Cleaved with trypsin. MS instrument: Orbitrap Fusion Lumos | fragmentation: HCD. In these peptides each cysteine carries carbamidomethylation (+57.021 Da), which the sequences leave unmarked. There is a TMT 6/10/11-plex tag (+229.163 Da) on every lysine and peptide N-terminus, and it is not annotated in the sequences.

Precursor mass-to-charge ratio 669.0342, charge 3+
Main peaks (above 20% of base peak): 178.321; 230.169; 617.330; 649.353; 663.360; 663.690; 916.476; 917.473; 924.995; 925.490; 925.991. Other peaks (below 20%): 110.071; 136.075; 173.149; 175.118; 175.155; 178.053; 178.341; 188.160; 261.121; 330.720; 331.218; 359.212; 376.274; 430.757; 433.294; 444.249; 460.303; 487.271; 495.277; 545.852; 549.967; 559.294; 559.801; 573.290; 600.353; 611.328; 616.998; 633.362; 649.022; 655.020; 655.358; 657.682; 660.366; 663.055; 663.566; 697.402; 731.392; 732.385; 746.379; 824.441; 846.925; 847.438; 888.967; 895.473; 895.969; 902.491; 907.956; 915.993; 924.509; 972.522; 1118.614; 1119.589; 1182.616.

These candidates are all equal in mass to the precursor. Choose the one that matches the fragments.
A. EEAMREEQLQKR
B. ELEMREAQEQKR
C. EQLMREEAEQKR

EQLMREEAEQKR, choice C. The matched b and y ions number 5 for A, 5 for B and 12 for C.

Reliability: almost certain
Assignments:
175.118	y1
230.169	whole tag
330.720	y3^2
331.218	a1
359.212	b1
430.757	y5^2
444.249	b5^2
487.271	b2
495.277	y6^2
559.801	y7^2
573.290	b7^2
600.353	b3
663.360	p-NH3^3
731.392	b4
915.993	b11^2
972.522	y6-NH3